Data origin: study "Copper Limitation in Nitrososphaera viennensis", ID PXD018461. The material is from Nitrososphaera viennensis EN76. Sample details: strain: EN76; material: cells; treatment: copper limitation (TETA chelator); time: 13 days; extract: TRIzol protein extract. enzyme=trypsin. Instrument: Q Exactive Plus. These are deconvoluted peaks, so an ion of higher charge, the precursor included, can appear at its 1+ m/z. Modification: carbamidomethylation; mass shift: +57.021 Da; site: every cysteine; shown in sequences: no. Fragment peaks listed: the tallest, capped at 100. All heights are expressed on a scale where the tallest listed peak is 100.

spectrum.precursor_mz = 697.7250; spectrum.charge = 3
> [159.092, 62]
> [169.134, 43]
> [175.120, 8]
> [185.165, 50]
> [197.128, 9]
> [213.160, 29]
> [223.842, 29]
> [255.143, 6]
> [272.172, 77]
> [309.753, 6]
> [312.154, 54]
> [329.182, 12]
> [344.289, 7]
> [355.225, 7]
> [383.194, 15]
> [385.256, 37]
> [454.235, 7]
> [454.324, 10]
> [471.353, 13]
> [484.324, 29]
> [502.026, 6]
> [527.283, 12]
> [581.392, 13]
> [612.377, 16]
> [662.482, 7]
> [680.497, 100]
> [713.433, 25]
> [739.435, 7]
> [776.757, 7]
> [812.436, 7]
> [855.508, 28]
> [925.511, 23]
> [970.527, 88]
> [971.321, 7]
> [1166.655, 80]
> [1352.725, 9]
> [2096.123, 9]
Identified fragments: 175.120 -> y1 +R | 272.172 -> y2 +P | 385.256 -> y3 +I | 484.324 -> y4 +V | 612.377 -> y5 +Q | 713.433 -> y6 +T | 855.508 -> y8 +AA | 970.527 -> y9 +D | 1166.655 -> y11 +PV | 1352.725 -> y12 +W | 213.160 -> b2 +LV | 739.435 -> b8 | 925.511 -> b9 +W | 255.143 -> y2-NH3 | 185.165 -> a2 | 169.134 -> int(PV-CO) | 197.128 -> int(PV) | 312.154 -> int(PVD) | 329.182 -> int(TQV) | 383.194 -> int(PVDA) | 159.092 -> imm W
Peptide candidates:
- LVAGDLGLWPVDAATQVIPR: 0.99
Modified residues: none; Theoretical neutral mass: 2090.1524 Da; Source protein: Adenylosuccinate lyase (purB, A0A060HRD3); Neutral mass: 2090.153 Da